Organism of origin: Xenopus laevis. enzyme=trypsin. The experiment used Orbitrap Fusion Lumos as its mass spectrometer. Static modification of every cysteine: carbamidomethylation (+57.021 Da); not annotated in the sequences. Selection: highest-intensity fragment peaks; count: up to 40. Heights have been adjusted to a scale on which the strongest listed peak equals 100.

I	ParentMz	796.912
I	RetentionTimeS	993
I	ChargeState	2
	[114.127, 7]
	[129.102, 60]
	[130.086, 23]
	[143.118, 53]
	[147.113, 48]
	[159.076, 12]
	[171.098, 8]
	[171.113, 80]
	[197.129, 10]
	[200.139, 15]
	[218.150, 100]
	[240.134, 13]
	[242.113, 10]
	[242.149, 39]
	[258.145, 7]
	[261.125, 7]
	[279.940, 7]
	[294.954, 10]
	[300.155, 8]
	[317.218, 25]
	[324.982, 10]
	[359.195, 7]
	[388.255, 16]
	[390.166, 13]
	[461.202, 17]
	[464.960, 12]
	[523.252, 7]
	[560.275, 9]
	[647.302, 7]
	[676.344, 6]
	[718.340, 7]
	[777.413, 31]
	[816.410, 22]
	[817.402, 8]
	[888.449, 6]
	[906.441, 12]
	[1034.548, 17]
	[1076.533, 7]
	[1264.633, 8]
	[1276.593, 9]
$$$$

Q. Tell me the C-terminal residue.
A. K (lysine).

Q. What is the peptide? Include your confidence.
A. GLASTEKEPYEAVAK - near certain, 99%

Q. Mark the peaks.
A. 129.102 (y1-H2O); 130.086 (y1-NH3); 143.118 (a2); 147.113 (y1); 159.076 (int AS); 171.113 (b2); 200.139 (y2-H2O); 218.150 (y2); 240.134 (int EK-H2O); 242.149 (b3); 258.145 (int EK); 261.125 (int PY); 300.155 (int EAV); 317.218 (y3); 359.195 (int TEK); 388.255 (y4); 390.166 (int EPY); 461.202 (int PYEA); 560.275 (int PYEAV); 676.344 (y12++); 777.413 (y7); 816.410 (b8); 888.449 (y8-H2O); 1034.548 (y9); 1076.533 (b10); 1264.633 (y11); 1276.593 (b12)

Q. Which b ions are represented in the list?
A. b2, b3, b8, b10 and b12.

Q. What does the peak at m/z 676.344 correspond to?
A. The annotation at m/z 676.344 is y12++, which stands for the last 12 residues (STEKEPYEAVAK), charge 2+.

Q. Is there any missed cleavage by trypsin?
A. The number of missed sites is 1: after K7.